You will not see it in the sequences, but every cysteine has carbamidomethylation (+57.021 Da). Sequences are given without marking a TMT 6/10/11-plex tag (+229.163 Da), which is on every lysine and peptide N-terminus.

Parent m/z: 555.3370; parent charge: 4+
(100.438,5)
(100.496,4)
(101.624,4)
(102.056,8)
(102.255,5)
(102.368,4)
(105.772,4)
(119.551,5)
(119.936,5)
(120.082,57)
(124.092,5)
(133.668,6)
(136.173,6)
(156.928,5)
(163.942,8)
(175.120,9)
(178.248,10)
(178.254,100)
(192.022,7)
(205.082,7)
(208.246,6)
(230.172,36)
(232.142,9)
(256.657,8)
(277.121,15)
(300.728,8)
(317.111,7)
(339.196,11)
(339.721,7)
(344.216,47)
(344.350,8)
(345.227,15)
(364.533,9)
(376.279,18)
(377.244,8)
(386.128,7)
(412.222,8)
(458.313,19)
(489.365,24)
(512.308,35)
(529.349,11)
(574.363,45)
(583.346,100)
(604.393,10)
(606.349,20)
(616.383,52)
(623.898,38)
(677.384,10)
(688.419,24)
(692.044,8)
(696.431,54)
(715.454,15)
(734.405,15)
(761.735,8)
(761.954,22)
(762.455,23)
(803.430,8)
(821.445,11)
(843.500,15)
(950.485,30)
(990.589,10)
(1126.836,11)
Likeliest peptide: NPAALFEVGKEDLK (prob. 0.99)
Formula: C93[13C]12H171N20[15N]3O28
Mass error: +9.5 ppm
Share of listed intensity explained: 52%
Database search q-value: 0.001
Protein: Smf/DprA SLOG domain-containing protein (Dhaf_0674, B8FVV3)
Position in protein: 50-63
Organism: Desulfitobacterium hafniense
Order taken from the database: P2-A3, G9-E11
Annotated peaks:
ion	m/z
y1	376.279
y2	489.365
y3	604.393
y6++	574.363
y7++	623.898
y8++	688.419
y9++	761.954
b1	344.216
b3	512.308
b4	583.346
b5	696.431
b6	843.500
FE internal	277.121
immonium E	102.056
immonium F	120.082
cleaved tag	230.172
y9++ 13C	762.455

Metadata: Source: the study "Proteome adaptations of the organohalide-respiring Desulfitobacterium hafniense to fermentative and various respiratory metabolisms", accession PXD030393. Source species: Desulfitobacterium hafniense DCB-2. Sample conditions: strain: DCB-2; material: cells; extract: OFF-Gel peptide fraction; fraction: 03. Digest: trypsin. How were the spectra acquired? On Orbitrap Fusion Lumos, using HCD.